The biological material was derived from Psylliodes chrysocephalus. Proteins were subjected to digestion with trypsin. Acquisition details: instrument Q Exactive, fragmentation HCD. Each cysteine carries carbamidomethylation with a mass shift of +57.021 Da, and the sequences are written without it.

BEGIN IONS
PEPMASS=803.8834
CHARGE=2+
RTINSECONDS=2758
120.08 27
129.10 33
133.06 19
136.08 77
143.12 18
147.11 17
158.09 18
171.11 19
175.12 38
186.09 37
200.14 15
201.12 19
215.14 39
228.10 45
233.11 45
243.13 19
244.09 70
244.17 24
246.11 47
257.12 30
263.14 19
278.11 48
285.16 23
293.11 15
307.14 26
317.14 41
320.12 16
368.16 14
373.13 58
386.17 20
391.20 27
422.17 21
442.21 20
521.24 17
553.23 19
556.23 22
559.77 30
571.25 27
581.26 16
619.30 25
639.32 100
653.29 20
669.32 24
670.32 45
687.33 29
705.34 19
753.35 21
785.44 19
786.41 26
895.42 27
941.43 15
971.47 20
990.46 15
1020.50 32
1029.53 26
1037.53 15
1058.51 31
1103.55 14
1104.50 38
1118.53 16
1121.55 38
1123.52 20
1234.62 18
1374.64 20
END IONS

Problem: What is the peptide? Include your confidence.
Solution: DQELTGTVEIVDCK
Estimated confidence: secure, 99%

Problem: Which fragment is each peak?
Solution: 147.11 -> y1 | 307.14 -> y2 | 422.17 -> y3 | 521.24 -> y4 | 1020.50 -> y9 | 1121.55 -> y10 | 1234.62 -> y11 | 244.09 -> b2 | 373.13 -> b3 | 129.10 -> y1-H2O | 1103.55 -> y10-H2O

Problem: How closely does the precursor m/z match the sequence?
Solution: Calculation gives m/z 803.8851, hence an error of -2.1 ppm.

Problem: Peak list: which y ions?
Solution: y1, y2, y3, y4, y9, y10 and y11.